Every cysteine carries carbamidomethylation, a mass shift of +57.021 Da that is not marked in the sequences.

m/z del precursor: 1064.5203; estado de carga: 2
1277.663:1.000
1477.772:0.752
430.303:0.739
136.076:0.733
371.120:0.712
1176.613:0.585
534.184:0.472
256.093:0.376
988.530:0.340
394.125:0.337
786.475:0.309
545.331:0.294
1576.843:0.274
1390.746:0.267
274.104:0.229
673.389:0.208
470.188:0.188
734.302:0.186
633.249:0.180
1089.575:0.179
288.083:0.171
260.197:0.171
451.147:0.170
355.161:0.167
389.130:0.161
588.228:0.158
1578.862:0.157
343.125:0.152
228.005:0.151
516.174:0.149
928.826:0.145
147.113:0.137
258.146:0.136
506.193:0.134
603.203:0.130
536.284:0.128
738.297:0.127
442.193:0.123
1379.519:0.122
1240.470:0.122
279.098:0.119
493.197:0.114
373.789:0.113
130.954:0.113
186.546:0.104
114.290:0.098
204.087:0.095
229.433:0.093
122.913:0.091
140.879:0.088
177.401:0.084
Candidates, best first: none found

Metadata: Proteins were digested with trypsin. MS/MS acquired on Q Exactive.